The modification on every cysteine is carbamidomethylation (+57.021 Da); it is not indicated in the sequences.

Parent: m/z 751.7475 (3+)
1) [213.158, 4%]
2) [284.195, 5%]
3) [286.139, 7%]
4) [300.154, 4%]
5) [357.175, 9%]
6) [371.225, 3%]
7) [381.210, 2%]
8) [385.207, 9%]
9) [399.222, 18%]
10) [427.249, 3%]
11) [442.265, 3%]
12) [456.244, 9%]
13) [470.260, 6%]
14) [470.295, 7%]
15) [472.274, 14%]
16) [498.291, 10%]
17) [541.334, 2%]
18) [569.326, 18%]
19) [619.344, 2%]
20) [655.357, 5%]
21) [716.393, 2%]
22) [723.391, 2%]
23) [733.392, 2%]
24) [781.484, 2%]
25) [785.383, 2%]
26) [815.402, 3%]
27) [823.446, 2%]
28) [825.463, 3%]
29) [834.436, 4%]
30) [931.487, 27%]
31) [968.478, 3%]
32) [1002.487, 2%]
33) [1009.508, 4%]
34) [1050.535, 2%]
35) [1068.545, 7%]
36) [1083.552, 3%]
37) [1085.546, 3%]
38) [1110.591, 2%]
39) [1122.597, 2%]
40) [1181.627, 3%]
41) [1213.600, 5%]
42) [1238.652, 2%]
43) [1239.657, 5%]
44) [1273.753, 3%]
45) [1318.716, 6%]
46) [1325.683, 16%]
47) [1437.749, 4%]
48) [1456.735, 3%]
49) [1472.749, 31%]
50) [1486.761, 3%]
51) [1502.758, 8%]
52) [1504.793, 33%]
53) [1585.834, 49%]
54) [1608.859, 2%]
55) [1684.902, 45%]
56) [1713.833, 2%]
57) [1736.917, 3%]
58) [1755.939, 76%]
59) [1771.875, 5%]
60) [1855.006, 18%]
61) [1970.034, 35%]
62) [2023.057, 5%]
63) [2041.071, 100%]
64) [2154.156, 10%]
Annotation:
ion	m/z
b2	213.16
b3	284.20
ADV internal	286.14
LAD internal	300.15
ADVA internal	357.18
a4	371.23
b4-H2O	381.21
DVAV internal	385.21
b4	399.22
a5	470.30
y4	472.27
b5	498.29
a6	541.33
b6	569.33
y5	619.34
y6	733.39
b8	781.48
y7	834.44
y8	931.49
y9-H2O	1050.54
y9	1068.55
y10	1181.63
y11	1238.65
y12	1325.68
y13	1472.75
y14	1585.83
y15	1684.90
y16	1755.94
y17	1855.01
y18	1970.03
y19-H2O	2023.06
y19	2041.07
y20	2154.16
Sequence: VLADVAVIFSGLHPTNFPVEK [99%]
PTMs: none; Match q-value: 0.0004; Organism: Mus musculus; Observed mass: 2252.221 Da; Residues whose order the peaks leave open: P18-K21

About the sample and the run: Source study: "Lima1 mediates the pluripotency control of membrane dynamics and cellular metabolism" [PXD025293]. Organism: Mus musculus. Sample conditions: treatment: proximity-dependent biotinylation of Lima1 interactors; extract: anti-biotin antibody enrichment of biotinylated peptides. The sample was digested using trypsin. Instrument | timsTOF Pro. The peak lists were processed by MaxQuant, which moves fragments of known charge to their 1+ m/z.